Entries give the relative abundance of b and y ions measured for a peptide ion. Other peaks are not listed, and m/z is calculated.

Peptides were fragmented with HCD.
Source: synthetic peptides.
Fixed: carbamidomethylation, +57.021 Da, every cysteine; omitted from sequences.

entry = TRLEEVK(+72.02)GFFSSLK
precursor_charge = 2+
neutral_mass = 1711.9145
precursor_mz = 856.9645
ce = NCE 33
|m/e|relative abundance|annotation|
|---:|---:|---:|
|147.113|0.75|y1|
|258.156|0.11|b2|
|260.197|0.46|y2|
|347.229|0.38|y3|
|434.261|0.46|y4|
|464.759|0.08|b7++|
|493.269|0.24|b8++|
|493.271|0.24|y8++|
|500.283|0.22|b4|
|566.803|0.15|b9++|
|581.329|0.31|y5|
|629.325|0.34|b5|
|640.338|0.09|b10++|
|683.854|0.09|b11++|
|728.390|0.48|y12++|
|728.394|0.48|b6|
|728.398|0.48|y6|
|785.419|0.32|y7|
|806.441|0.04|y13++|
|928.510|0.64|b7|
|985.531|0.93|b8|
|985.535|0.93|y8|
|1084.604|0.13|y9|
|1132.600|1.00|b9|
|1213.646|0.11|y10|
|1279.668|0.42|b10|
|1342.689|0.07|y11|
|1366.700|0.25|b11|
|1453.732|0.68|b12|
|1455.773|0.12|y12|
|1566.816|0.42|b13|

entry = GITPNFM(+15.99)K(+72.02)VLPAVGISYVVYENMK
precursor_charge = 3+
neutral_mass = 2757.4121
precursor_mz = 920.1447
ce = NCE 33
|m/e|relative abundance|annotation|
|---:|---:|---:|
|147.113|0.22|y1|
|171.113|0.37|b2|
|261.123|0.11|y4++|
|272.160|0.27|b3|
|278.153|0.15|y2|
|392.189|0.45|y6++|
|392.196|0.45|y3|
|489.242|0.14|b8++|
|521.239|0.39|y4|
|538.776|0.12|b9++|
|643.844|0.13|b11++|
|679.363|0.10|b12++|
|684.302|0.84|y5|
|783.371|0.83|y6|
|882.439|0.60|y7|
|977.476|0.25|b8|
|1045.502|0.46|y8|
|1076.544|0.49|b9|
|1132.534|1.00|y9|
|1189.629|0.82|b10|
|1245.618|0.18|y10|
|1302.640|0.56|y11|
|1357.718|0.19|b12|
|1401.708|0.16|y12|
|1513.808|0.21|b14|
|1569.798|0.28|y14|

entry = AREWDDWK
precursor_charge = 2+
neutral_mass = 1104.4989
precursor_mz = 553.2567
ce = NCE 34
|m/e|relative abundance|annotation|
|---:|---:|---:|
|147.113|0.28|y1|
|228.146|0.03|b2|
|333.192|0.32|y2|
|357.188|0.02|b3|
|448.219|0.03|y3|
|543.267|0.03|b4|
|658.294|0.22|b5|
|773.321|1.00|b6|
|959.401|0.11|b7|

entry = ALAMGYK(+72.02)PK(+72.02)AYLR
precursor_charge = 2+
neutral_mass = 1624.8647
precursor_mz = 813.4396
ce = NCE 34
|m/e|relative abundance|annotation|
|---:|---:|---:|
|175.119|0.13|y1|
|185.128|0.35|b2|
|256.166|0.31|b3|
|288.203|0.03|y2|
|410.240|0.05|y6++|
|444.228|0.01|b5|
|451.266|0.05|y3|
|510.298|0.05|y7++|
|522.303|0.06|y4|
|591.830|0.01|y8++|
|607.291|0.02|b6|
|722.420|0.03|y5|
|819.472|1.00|y6|
|1019.588|0.27|y7|
|1182.652|0.15|y8|
|1239.673|0.54|y9|
|1370.714|0.13|y10|
|1441.751|0.11|y11|

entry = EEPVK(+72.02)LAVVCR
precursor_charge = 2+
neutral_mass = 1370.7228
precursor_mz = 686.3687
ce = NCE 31
|m/e|relative abundance|annotation|
|---:|---:|---:|
|175.119|1.00|y1|
|259.092|0.89|b2|
|328.169|0.01|b5++|
|356.145|0.28|b3|
|455.214|0.26|b4|
|508.800|0.03|y8++|
|533.286|0.09|y4|
|655.330|0.24|b5|
|768.414|0.06|b6|
|839.451|0.11|b7|
|938.519|0.02|b8|

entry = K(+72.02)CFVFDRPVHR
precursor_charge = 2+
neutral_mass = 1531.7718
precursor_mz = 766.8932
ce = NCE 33
|m/e|relative abundance|annotation|
|---:|---:|---:|
|175.119|1.00|y1|
|312.178|0.09|y2|
|332.704|0.61|y5++|
|390.217|0.07|y6++|
|463.751|0.04|y7++|
|508.299|0.42|y4|
|513.286|0.07|y8++|
|586.820|0.06|y9++|
|664.400|0.45|y5|
|1172.632|0.06|y9|

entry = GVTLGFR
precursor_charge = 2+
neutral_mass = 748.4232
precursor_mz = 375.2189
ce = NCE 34
|m/e|relative abundance|annotation|
|---:|---:|---:|
|157.097|0.30|b2|
|175.119|0.53|y1|
|246.650|0.01|y4++|
|258.145|0.10|b3|
|322.187|0.15|y2|
|379.209|1.00|y3|
|492.293|0.47|y4|
|575.319|0.05|b6|
|593.341|0.89|y5|

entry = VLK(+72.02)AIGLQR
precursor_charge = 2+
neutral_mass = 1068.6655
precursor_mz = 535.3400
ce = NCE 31
|m/e|relative abundance|annotation|
|---:|---:|---:|
|175.119|1.00|y1|
|213.160|0.31|b2|
|299.202|0.01|b5++|
|303.178|0.08|y2|
|413.276|0.24|b3|
|416.262|0.05|y3|
|429.264|0.29|y7++|
|448.284|0.01|b8++|
|473.283|0.52|y4|
|484.313|0.07|b4|
|485.806|0.05|y8++|
|586.367|0.51|y5|
|597.397|0.01|b5|
|654.419|0.01|b6|
|657.404|0.97|y6|
|767.503|0.02|b7|
|857.520|0.80|y7|
|970.604|0.05|y8|

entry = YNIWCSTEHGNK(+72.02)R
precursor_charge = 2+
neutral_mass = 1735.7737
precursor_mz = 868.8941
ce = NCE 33
|m/e|relative abundance|annotation|
|---:|---:|---:|
|175.119|0.11|y1|
|278.114|1.00|b2|
|391.198|0.23|b3|
|489.278|0.05|y3|
|546.299|0.24|y4|
|577.277|0.07|b4|
|683.358|0.31|y5|
|812.401|0.11|y6|
|913.449|0.13|y7|
|1000.481|0.33|y8|